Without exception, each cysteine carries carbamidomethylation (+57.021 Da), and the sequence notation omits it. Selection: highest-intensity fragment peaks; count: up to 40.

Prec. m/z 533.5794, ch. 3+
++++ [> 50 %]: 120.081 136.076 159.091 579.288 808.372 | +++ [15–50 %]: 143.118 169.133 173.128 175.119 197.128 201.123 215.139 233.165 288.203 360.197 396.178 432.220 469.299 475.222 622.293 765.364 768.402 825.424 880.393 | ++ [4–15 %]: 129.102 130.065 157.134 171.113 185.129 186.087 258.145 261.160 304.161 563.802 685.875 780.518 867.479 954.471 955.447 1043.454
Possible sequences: {"ANSSPVYDWFQER": "99%"}
PTMs: none | Molecular formula: C72H99N19O23 | Theoretical neutral mass: 1597.7161 Da | Bonds covered: 8 of 12 | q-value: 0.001 | Precursor neutral mass: 1597.716 Da | Order taken from the database: A1-N2, S3-V6
Labelled peaks: imm. F = 120.081; imm. Y = 136.076; imm. W = 159.091; y4 = 579.288; y1 = 175.119; y5 = 765.364; y3 = 432.220; int. PVYD = 475.222; int. PV-CO = 169.133; int. PV = 197.128; y6 = 880.393; y7 = 1043.454; b2 = 186.087; y2 = 304.161

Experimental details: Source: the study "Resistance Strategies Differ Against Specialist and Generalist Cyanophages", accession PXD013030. Sample details: organism: Synechococcus; treatment: uninfected. Proteolysis was carried out with trypsin. Instrument used: Q Exactive. Fragmentation used: HCD.